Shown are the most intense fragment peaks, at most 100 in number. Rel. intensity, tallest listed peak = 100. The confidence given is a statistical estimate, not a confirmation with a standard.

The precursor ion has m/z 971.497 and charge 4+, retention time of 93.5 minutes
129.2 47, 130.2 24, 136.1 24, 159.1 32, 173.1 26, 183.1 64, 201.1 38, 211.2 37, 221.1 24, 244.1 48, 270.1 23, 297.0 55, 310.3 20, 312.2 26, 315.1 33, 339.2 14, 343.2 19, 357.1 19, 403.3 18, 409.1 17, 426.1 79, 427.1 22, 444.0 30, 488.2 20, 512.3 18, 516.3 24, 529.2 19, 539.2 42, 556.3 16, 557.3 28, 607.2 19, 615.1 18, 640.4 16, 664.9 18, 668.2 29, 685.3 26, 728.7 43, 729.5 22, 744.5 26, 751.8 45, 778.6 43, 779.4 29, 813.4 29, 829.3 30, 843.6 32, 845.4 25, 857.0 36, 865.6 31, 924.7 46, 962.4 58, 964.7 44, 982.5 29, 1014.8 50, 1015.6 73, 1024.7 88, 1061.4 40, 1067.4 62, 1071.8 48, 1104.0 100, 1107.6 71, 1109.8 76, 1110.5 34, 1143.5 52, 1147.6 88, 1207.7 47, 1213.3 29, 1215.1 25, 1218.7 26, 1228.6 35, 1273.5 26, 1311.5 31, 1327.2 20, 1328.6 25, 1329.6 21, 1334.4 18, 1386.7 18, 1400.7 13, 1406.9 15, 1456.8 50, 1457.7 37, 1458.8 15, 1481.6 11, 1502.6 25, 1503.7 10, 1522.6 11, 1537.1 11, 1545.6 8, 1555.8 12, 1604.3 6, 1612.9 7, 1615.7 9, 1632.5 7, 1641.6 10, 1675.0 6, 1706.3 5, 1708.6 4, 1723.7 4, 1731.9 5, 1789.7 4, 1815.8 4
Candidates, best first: {"EANELQQWITEKEAALTNEEVGADLEQVEVLQKK": 0.99}
Elemental formula: C168H272N44O61 | Bond coverage: 18 of 33 | Protein's organism: Mus musculus | Precursor neutral mass: 3881.959 Da
Marked peaks: 403.3 y3, 516.3 y4, 744.5 y6, 843.6 y7, 1328.6 y11, 664.9 y11(2+), 1456.8 y13, 1555.8 y14, 778.6 y14(2+), 964.7 y17(2+), 1014.8 y18(2+), 1071.8 y19(2+), 924.7 y25(3+), 962.4 y26(3+), 1024.7 y27(3+), 1109.8 y29(3+), 1147.6 y30(3+), 1228.6 y32(3+), 201.1 b2, 315.1 b3, 444.0 b4, 557.3 b5, 685.3 b6, 343.2 b6(2+), 813.4 b7, 129.2 y1-H2O, 183.1 b2-H2O, 297.0 b3-H2O, 426.1 b4-H2O, 539.2 b5-H2O, 668.2 b6-NH3, 982.5 b8-NH3, 1723.7 b15-H2O, 1731.9 b31-H2O(2+), 173.1 a2, 529.2 a5, 159.1 immonium W, 427.1 b4-H2O iso1, 1329.6 y11 iso1, 1457.7 y13 iso1

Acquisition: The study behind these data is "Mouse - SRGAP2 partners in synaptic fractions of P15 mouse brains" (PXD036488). The sample was taken from Mus musculus. Recorded for this sample: strain: Swiss; material: brain synaptic membrane fraction; time: postnatal day 15; extract: co-immunoprecipitation, on-bead tryptic digest. enzyme=trypsin. Instrument: Orbitrap Fusion; fragmentation: HCD. MS2 resolution: low (0.5 m/z tolerance).